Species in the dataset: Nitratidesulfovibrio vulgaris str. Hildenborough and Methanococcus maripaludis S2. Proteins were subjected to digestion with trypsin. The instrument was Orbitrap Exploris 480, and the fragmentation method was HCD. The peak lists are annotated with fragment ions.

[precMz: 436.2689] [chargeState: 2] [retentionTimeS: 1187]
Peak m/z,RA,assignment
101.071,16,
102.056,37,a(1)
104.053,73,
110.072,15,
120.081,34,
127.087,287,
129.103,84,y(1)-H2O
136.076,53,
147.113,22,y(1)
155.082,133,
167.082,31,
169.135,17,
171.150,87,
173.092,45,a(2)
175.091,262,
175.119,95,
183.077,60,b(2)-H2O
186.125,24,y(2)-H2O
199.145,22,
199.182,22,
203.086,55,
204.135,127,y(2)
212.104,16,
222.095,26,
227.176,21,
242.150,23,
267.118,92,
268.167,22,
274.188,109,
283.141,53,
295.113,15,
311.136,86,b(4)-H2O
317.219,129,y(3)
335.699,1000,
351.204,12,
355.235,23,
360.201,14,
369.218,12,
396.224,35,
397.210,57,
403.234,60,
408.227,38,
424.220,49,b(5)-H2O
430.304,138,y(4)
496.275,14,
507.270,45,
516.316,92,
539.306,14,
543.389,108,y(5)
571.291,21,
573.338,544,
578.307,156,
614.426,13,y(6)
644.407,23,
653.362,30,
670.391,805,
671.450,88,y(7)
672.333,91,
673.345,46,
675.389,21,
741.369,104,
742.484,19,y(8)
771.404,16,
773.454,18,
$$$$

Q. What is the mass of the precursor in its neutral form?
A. That works out to 870.523 Da: (m/z − 1.00728) × 2.

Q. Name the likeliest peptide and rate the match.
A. EAGAIILGK
Estimated confidence: 0.99
Runners-up: none
Probable second peptide in the scan: AMPGIEVR [z=2] - 175.12: y(1) | 203.09: b(2) | 274.19: y(2) | 403.23: y(3) | 516.32: y(4) | 573.34: y(5) | 670.39: y(6)